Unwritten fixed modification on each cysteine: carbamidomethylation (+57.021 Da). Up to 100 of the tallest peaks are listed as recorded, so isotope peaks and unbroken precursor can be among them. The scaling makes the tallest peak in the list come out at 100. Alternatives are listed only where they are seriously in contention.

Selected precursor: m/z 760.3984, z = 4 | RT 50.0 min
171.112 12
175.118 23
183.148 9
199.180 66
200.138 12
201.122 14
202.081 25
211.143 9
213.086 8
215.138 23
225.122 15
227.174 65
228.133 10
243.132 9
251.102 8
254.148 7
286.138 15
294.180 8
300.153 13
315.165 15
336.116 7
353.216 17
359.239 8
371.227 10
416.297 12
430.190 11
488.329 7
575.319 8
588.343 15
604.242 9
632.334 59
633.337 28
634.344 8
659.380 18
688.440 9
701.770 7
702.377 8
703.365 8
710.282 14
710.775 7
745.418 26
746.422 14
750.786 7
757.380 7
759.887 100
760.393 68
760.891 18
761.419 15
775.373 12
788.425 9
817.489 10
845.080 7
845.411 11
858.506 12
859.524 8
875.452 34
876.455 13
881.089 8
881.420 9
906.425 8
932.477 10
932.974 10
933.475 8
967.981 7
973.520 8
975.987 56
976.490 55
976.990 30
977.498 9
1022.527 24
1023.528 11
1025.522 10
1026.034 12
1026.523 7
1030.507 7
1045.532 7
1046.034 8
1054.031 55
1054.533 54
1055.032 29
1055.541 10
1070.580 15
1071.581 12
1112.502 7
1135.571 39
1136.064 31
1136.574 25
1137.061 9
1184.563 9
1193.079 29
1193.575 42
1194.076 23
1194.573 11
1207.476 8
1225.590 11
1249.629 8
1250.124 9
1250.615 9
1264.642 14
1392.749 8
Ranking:
1) LLISNLDYGVSNEDIKELFSEAGDIKR [high, 99%]
Chemical formula: C134H216N34O46; Theoretical neutral mass: 3037.5608 Da; Bond coverage: 17 of 26; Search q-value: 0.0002
Fragment matches: 175.118 = y1; 199.180 = a2; 200.138 = y3-NH3(2+); 201.122 = internal IS; 202.081 = internal SN; 215.138 = internal EL-CO; 225.122 = internal EL-H2O; 227.174 = b2; 228.133 = internal NL; 243.132 = internal EL; 286.138 = internal GDI; 315.165 = internal ISN; 336.116 = internal DYG; 353.216 = internal IKE-H2O; 371.227 = internal IKE; 416.297 = y3; 430.190 = internal SNLD; 588.343 = y5; 659.380 = y6; 757.380 = y20(3+); 760.393 = p(4+); 788.425 = y7; 875.452 = y8; 876.455 = y8 isotope; 932.477 = y16(2+); 932.974 = y16(2+) isotope; 933.475 = y16(2+) 2nd isotope; 975.987 = y17(2+); 976.490 = y17(2+) isotope; 976.990 = y17(2+) 2nd isotope; 977.498 = y17(2+) 3rd isotope; 1022.527 = y9; 1023.528 = y9 isotope; 1025.522 = y18(2+); 1045.532 = y19-NH3(2+); 1046.034 = y19-NH3(2+) isotope; 1054.031 = y19(2+); 1054.533 = y19(2+) isotope; 1055.032 = y19(2+) 2nd isotope; 1055.541 = y19(2+) 3rd isotope; 1070.580 = b10-H2O; 1071.581 = b10-H2O isotope; 1135.571 = y20(2+); 1136.064 = y20(2+) isotope; 1136.574 = y20(2+) 2nd isotope; 1184.563 = y21-NH3(2+); 1193.079 = y21(2+); 1193.575 = y21(2+) isotope; 1194.076 = y21(2+) 2nd isotope; 1194.573 = y21(2+) 3rd isotope; 1249.629 = y22(2+); 1250.124 = y22(2+) isotope; 1264.642 = y11; 1392.749 = y12

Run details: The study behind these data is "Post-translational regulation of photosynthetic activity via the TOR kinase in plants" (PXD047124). The origin of the sample is Nicotiana benthamiana. Sample details: material: leaf; treatment: AZD-8055 (TOR inhibitor); dose: 10 µM. Proteins were cut into peptides with trypsin. Acquisition: HCD on Q Exactive.